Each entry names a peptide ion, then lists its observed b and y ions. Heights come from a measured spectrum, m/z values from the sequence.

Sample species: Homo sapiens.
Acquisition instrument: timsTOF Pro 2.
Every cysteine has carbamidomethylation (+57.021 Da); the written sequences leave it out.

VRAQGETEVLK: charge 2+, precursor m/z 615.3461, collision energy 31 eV
970.50|999 [b9]
1083.58|651 [b10]
641.34|581 [b6]
359.27|550 [y3]
871.43|426 [b8]
775.42|333 [y7]
589.36|240 [y5]

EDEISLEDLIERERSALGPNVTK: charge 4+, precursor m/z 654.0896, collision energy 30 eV
664.38|999 [y12^2]
841.98|941 [y15^2]
1064.07|807 [y19^2]
521.80|749 [y10^2]
374.12|558 [b3]
1171.64|83 [y11]
799.47|75 [y8]

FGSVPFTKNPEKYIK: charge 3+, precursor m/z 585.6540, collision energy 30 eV
682.88|999 [y11^2]
775.93|591 [y13^2]
560.82|580 [y9^2]
804.44|422 [y14^2]
634.36|354 [y10^2]
804.92|341 [b14^2]
732.42|314 [y12^2]
891.49|304 [y7]
1019.59|297 [y8]
292.13|236 [b3]
777.45|196 [y6]
551.36|189 [y4]

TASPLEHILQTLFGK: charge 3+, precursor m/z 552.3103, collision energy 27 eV
741.92|999 [y13^2]
593.33|388 [y10^2]
528.81|308 [y9^2]
806.48|295 [y7]
777.44|279 [y14^2]
698.40|241 [y12^2]
919.56|238 [y8]
351.20|182 [y3]
736.36|163 [b7]
565.33|137 [y5]
1185.66|54 [y10]

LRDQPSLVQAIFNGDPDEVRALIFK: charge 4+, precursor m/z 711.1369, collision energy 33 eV
594.34|999 [y10^2]
810.92|877 [y14^2]
519.29|829 [b9^2]
651.86|825 [y11^2]
810.45|659 [b7]
867.46|613 [y15^2]
554.81|575 [b10^2]
1037.57|575 [b9]
520.35|542 [y4]
455.26|523 [b8^2]
902.98|514 [y16^2]
405.73|500 [b7^2]
684.89|495 [b12^2]
294.18|490 [y2]
611.35|476 [b11^2]
737.39|457 [y13^2]
680.37|438 [y12^2]
747.49|429 [y6]
1048.03|410 [b19^2]
909.52|400 [b8]
697.36|372 [b6]
513.28|368 [b4]
1016.55|349 [y18^2]
1221.69|344 [b11]
407.27|306 [y3]
975.60|292 [y8]
423.78|278 [y7^2]
1108.61|217 [b10]
591.39|212 [y5]
846.56|203 [y7]
1302.71|151 [y11]
967.01|104 [y17^2]
1187.68|42 [y10]

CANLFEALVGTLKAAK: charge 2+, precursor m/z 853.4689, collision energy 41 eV
971.62|999 [y10]
1075.52|889 [b10]
346.12|805 [b3]
900.59|599 [y9]
1100.67|563 [y11]
688.44|555 [y7]
289.19|546 [y3]
459.20|533 [b4]
735.31|436 [b6]
806.35|374 [b7]
417.28|361 [y4]
787.50|317 [y8]
1018.50|286 [b9]
919.43|282 [b8]
1247.74|255 [y12]
631.41|251 [y6]
606.27|246 [b5]
1488.79|229 [b14]
1474.86|189 [y14]
530.37|185 [y5]
1176.57|110 [b11]
1559.83|40 [b15]

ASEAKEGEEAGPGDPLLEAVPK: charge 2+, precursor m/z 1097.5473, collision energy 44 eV
1392.74|999 [y14]
244.17|804 [y2]
616.29|700 [b6]
866.53|675 [y8]
414.27|597 [y4]
1328.56|493 [b14]

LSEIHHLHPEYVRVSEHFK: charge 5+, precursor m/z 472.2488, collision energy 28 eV
359.19|999 [b6^2]
695.86|949 [y11^2]
647.33|883 [y10^2]
889.46|861 [y14^2]
764.39|784 [y12^2]
717.37|690 [b6]
820.93|657 [y13^2]
582.81|629 [y9^2]
451.75|624 [y7^2]
484.26|585 [b8^2]
330.17|530 [b3]
728.37|486 [b12^2]
1164.62|458 [y9]
294.18|409 [y2]
1390.71|409 [y11]
806.42|364 [b13^2]
1356.67|353 [b11]
431.24|309 [y3]
580.31|281 [b5]
560.28|248 [y4]
1293.66|248 [y10]
647.31|127 [y5]

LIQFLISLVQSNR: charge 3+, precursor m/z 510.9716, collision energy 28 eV
504.25|999 [y4]
502.30|725 [b4]
355.23|573 [b3]
803.44|560 [y7]
615.39|548 [b5]
376.19|536 [y3]
603.32|524 [y5]
716.40|426 [y6]
728.47|402 [b6]
1029.61|286 [y9]
916.52|189 [y8]
815.50|61 [b7]

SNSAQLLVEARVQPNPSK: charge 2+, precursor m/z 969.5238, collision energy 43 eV
769.42|999 [y7]
714.38|856 [b7]
1450.84|785 [y13]
488.21|701 [b5]
542.29|619 [y5]
1013.53|571 [b10]
1337.75|547 [y12]
925.52|511 [y8]
670.35|464 [y6]
942.49|369 [b9]
1125.60|333 [y10]
1224.67|238 [y11]

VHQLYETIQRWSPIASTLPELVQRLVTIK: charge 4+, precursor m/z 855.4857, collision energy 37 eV
237.13|999 [b2]
365.19|774 [b3]
755.47|664 [y13^2]
770.38|659 [b6]
1006.02|640 [b17^2]
648.41|631 [y11^2]
983.09|569 [y18^2]
834.51|535 [y15^2]
955.50|531 [b16^2]
871.43|497 [b7]
771.40|464 [b12^2]
460.31|401 [y4]
727.88|397 [b11^2]
939.57|311 [y17^2]
1069.71|311 [y9]
478.28|263 [b4]
819.92|172 [b13^2]
857.56|163 [y7]
1295.80|124 [y11]